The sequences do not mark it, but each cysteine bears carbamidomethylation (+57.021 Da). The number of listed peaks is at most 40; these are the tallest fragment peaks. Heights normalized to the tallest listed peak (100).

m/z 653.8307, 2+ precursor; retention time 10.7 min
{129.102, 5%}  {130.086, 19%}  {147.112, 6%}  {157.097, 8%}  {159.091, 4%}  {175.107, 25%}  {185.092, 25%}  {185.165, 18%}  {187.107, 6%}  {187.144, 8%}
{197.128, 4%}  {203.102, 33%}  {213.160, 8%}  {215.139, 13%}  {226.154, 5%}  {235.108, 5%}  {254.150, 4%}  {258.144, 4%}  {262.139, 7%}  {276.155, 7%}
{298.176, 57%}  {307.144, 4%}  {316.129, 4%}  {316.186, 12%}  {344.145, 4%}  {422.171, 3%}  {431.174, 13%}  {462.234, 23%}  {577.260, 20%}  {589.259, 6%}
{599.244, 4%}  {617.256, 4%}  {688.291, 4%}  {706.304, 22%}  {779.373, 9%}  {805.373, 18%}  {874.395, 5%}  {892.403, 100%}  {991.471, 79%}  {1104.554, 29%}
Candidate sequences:
1. TTIVSVEDWEK (very high, 99%)
Modified residues: none
Calculated monoisotopic mass: 1305.6452 Da
Cleavages seen: 9 of 10
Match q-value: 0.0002
Neutral mass: 1305.647 Da
Peak assignments: 129.10 (y1-H2O+); 130.09 (y1-NH3+); 147.11 (y1+); 159.09 (Imm-W); 175.11 (a2+); 185.09 (b2-H2O+); 185.17 (internal-IV-CO); 187.11 (internal-VS); 187.14 (internal-TI-CO); 197.13 (internal-TI-H2O); 203.10 (b2+); 213.16 (internal-IV); 215.14 (internal-TI); 258.14 (y2-H2O+); 276.16 (y2+); 298.18 (b3-H2O+); 316.13 (internal-WE); 316.19 (b3+); 344.15 (internal-VED); 431.17 (internal-SVED); 462.23 (y3+); 577.26 (y4+); 688.29 (y5-H2O+); 706.30 (y5+); 805.37 (y6+); 874.40 (y7-H2O+); 892.40 (y7+); 991.47 (y8+); 1104.55 (y9+)

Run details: Experimental condition: material: cells. Proteolysis was carried out with trypsin. The data come from Orbitrap Fusion Lumos.